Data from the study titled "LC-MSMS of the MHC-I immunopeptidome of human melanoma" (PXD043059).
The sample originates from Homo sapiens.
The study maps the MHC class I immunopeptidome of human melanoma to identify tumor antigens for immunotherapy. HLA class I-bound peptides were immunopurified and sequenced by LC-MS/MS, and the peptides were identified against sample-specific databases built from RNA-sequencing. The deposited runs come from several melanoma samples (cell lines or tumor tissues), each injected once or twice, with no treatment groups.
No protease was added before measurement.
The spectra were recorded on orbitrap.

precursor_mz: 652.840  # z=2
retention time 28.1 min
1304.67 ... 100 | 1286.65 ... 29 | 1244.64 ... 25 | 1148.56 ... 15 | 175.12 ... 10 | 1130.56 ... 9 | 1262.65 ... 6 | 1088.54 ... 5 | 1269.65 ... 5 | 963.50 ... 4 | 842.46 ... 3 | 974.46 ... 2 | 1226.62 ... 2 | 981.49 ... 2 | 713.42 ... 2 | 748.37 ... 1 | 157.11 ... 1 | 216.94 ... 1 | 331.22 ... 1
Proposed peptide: SVFEERPERR
Certainty: good
Molecular formula: C55H89N19O18
Backbone bonds with an ion: 5 of 9
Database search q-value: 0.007
Source protein: Uncharacterized protein C8orf76 (C8orf76, Q96K31)
Residues: 15-24
Measured neutral mass: 1303.665 Da
Stretches of unproven order: S1-E4, P7-E8
Marked peaks: 157.11 y1-H2O, 175.12 y1, 331.22 y2, 713.42 y5, 748.37 b6, 842.46 y6, 974.46 b8, 1130.56 b9, 1304.67 parent